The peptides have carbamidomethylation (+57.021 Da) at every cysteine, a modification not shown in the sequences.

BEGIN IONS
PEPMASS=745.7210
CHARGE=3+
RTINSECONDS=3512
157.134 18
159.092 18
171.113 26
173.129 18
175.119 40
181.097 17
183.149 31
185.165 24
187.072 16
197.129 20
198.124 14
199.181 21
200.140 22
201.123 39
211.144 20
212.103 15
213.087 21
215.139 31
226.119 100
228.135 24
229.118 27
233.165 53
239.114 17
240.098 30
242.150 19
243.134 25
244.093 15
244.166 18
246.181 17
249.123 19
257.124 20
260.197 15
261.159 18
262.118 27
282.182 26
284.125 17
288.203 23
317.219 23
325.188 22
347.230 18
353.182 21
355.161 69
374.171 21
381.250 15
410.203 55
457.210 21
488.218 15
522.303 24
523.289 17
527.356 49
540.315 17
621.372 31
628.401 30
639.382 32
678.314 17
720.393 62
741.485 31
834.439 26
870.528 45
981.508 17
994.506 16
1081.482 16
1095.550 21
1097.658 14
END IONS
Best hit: QQIGLVPQEFNFNPFETVK - almost certain, 99%
Molecular formula: C104H155N25O30; Monoisotopic mass: 2234.1372 Da; Intensity explained: 33%; Bond coverage: 9 of 18; Species: Aliivibrio salmonicida; Neutral mass: 2234.141 Da
Annotation: y2 +VK = 246.18; y3 +T = 347.23; y6 +PFE = 720.39; y7 +N = 834.44; y8 +F = 981.51; y9 +N = 1095.55; b2 +QQ = 257.12; b5 +IGL = 540.32; b6 +V = 639.38; b2-H2O = 239.11; b2-NH3 = 240.10; b3-NH3 = 353.18; b4-NH3 = 410.20; b5-H2O = 522.30; b5-NH3 = 523.29; b6-H2O = 621.37; int. VPQ = 325.19; int. PQE = 355.16; int. PFE = 374.17; int. NPFE = 488.22

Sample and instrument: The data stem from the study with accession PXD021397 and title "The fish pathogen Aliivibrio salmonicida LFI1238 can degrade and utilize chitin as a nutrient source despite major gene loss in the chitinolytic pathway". Sample origin: Aliivibrio salmonicida LFI1238. Recorded for this sample: strain: LFI1238; medium: minimal medium with 1% beta-chitin as sole carbon source; time: mid-exponential phase. Proteolysis: trypsin. The instrument was Q Exactive, and the fragmentation method was HCD.